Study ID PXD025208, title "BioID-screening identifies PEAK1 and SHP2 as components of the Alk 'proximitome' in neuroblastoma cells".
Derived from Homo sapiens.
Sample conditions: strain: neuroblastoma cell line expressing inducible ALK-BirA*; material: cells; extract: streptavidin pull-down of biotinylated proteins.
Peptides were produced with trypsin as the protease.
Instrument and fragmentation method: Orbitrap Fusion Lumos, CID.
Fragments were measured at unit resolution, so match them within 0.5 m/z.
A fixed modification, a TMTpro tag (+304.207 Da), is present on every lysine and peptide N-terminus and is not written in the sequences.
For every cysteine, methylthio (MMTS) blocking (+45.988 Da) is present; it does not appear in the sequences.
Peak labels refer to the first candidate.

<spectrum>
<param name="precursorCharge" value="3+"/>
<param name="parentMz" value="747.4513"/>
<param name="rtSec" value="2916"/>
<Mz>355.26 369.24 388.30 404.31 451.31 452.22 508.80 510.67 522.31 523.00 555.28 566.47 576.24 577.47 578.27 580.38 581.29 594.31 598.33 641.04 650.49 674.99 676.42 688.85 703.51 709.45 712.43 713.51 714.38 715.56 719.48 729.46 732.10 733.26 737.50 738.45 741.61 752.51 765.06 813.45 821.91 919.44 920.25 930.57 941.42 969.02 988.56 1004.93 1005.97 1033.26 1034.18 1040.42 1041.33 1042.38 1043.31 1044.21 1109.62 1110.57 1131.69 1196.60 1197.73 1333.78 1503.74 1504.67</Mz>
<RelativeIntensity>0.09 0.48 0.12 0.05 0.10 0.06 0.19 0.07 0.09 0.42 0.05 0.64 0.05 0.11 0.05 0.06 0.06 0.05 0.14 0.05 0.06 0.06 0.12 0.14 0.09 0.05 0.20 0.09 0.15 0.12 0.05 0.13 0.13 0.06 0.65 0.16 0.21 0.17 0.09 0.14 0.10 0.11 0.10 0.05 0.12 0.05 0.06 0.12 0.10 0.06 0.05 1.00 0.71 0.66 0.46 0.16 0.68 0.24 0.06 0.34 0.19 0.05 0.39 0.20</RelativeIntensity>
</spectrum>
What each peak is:
mz,ion
598.33,y5
712.43,y6 +N
813.45,y7 +T
941.42,y8 +Q
1109.62,y10 +PA
555.28,y10(2+)
1196.60,y11 +S
1503.74,y14 +PPL
752.51,y14(2+)
737.50,b1 +K
369.24,b1(2+)
523.00,b4(2+) +PPL
1131.69,b5 +S
566.47,b5(2+)
650.49,b7(2+) +PA
714.38,b8(2+) +Q
765.06,b9(2+) +T
821.91,b10(2+) +N
580.38,y5-H2O
709.45,a1
741.61,p-H2O(3+)
713.51,y6 M+1
738.45,b1 M+1
1110.57,y10 M+1
1197.73,y11 M+1
1504.67,y14 M+1
Possible peptides:
#1 KPPLSPAQTNPVVQR, 99%
Mods: only the fixed ones; Molecular formula: C88[13C]14H172N24[15N]4O27; Calculated mass: 2239.3298 Da; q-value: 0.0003; Observed mass: 2239.332 Da; Residues whose order the peaks leave open: P2-L4, P6-A7, P11-R15